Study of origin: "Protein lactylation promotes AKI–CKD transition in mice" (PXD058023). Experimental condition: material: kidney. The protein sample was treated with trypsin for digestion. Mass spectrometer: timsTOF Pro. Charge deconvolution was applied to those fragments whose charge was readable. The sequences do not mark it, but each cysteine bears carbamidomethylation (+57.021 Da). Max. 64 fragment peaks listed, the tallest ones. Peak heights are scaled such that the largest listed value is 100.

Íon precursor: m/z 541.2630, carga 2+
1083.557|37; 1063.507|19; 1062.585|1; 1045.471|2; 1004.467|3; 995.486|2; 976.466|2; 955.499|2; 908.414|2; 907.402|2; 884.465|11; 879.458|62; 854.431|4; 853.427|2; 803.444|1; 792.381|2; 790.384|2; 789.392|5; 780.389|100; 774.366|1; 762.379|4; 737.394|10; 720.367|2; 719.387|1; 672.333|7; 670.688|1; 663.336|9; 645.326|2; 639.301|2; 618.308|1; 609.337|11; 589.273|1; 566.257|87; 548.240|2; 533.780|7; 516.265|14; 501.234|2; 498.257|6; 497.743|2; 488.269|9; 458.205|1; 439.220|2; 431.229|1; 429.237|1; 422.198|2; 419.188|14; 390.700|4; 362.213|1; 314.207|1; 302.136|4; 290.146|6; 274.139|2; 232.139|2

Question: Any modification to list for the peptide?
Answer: Yes, the peptide bears hydroxyisobutyrylation on K4.

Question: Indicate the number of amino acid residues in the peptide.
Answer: It contains 8 residues.

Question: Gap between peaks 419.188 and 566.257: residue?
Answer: The spacing comes out at 147.069. That corresponds to phenylalanine (F), residue mass 147.068.

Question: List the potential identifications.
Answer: SDVK(hib)FEDR
Est. probability: 0.90

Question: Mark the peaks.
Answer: a3+ = 274.14; y2+ = 290.15; b3+ = 302.14; int. VK(hib) = 314.21; y5++ = 390.70; y3+ = 419.19; int. DVK(hib) = 429.24; y6-H2O++ = 431.23; a4+ = 488.27; y7++ = 497.74; b4-H2O+ = 498.26; b4+ = 516.27; y4-H2O+ = 548.24; y4+ = 566.26; b5-H2O+ = 645.33; b5+ = 663.34; y5-H2O+ = 762.38; b6-H2O+ = 774.37; y5+ = 780.39; b6+ = 792.38; y6+ = 879.46; b7+ = 907.40; b7+ isotope = 908.41; y7-H2O+ = 976.47

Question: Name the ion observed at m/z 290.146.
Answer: The peak at m/z 290.146 comes from y2+, that is, the last 2 residues (DR), charge 1+.

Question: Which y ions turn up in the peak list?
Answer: y2, y3, y4, y5, y6 and y7.

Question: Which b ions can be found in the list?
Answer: b3, b4, b5, b6 and b7.